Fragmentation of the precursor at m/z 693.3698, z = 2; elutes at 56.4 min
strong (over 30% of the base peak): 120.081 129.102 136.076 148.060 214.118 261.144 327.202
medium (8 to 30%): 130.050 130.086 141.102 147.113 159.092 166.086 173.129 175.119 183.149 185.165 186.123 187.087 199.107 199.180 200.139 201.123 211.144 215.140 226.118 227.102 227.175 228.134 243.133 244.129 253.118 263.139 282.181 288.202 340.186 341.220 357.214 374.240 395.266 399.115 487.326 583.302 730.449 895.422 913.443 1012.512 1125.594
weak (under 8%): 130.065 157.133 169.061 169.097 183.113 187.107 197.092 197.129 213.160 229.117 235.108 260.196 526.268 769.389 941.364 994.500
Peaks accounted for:
130.050 y1-H2O
148.060 y1
159.092 imm(W)
226.118 b2-H2O
227.102 b2-NH3
243.133 y2-H2O
244.129 b2
261.144 y2
340.186 int(PEL)
357.214 int(GSVL)
526.268 int(PELW)
769.389 b6
895.422 b8-H2O
913.443 b8
994.500 b9-H2O
1012.512 b9
1125.594 b10
Sequences that fit:
1) KDPELWGSVLLE: 0.99
Modifications: none | Molecular formula: C64H100N14O20 | Intensity explained: 27% | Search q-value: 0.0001 | Precursor neutral mass: 1384.725 Da | Termini: one end was not made by the enzyme

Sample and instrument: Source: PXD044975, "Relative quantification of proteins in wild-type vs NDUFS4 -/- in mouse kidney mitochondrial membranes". The sample material stems from Mus musculus. Sample details: material: kidney mitochondrial membranes; genotype: Ndufs4 knockout (-/-); health: Leigh syndrome model; time: age 4-5 weeks. Protease: trypsin. Setup: Q Exactive HF, HCD.